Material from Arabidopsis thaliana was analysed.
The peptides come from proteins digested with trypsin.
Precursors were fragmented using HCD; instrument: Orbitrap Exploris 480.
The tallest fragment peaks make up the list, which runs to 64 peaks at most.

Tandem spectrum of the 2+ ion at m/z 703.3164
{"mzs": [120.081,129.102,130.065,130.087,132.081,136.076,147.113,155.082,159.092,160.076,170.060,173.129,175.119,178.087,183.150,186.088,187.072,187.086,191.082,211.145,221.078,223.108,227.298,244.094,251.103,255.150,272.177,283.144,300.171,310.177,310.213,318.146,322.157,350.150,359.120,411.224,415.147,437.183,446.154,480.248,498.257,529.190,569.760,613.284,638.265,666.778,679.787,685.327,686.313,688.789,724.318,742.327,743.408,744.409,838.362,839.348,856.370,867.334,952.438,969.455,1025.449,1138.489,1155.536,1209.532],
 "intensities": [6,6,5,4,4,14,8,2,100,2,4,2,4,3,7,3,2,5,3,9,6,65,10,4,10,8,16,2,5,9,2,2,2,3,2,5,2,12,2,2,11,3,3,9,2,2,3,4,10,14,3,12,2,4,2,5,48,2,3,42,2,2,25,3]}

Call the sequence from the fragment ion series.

The neutral mass calculated from the precursor m/z 703.3164 and charge 2+ is 1404.618 Da.

y series read C-terminus first; origin at water plus a proton (19.018):
y1 147.113: +128.095 = K
y2 310.177: +163.064 = Y
y3 411.224: +101.047 = T
y4 498.257: +87.033 = S
y5 613.284: +115.027 = D
y6 742.327: +129.043 = E
y7 856.370: +114.043 = N
y8 969.455: +113.085 = L/I
y9 1155.536: +186.081 = W
Delta mass, final y ion to intact peptide (MH+): 250.09 = a gap that may be S + Y (this step gives no order)

With a proton (1.007) as the starting point, the b ladder from the N-terminus reads:
b2 251.103: +250.096 = a gap that may be S + Y (this step gives no order)
b3 437.183: +186.080 = W

These singly charged ions give only part of the sequence: <gap 250.096>WLNEDSTYK. Read L as L or I.

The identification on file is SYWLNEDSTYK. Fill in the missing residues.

250.096 = SY (calculated 250.095)
Its calculated mass is 1404.620 Da, and the precursor gives 1404.618.

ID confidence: 0.99
Marked peaks: 147.113 (y1+); 310.177 (y2+); 411.224 (y3+); 498.257 (y4+); 613.284 (y5+); 742.327 (y6+); 856.370 (y7+); 969.455 (y8+); 1155.536 (y9+); 251.103 (b2+); 437.183 (b3+); 129.102 (y1-H2O+); 130.087 (y1-NH3+); 480.248 (y4-H2O+); 724.318 (y6-H2O+); 838.362 (y7-H2O+); 839.348 (y7-NH3+); 569.760 (y9-NH3++); 223.108 (a2+); 244.094 (int(NE)); 272.177 (int(WL-CO)); 300.171 (int(WL)); 322.157 (int(YW-CO)); 350.150 (int(YW)); 359.120 (int(NED)); 446.154 (int(NEDS)); 136.076 (immonium Y); 159.092 (immonium W)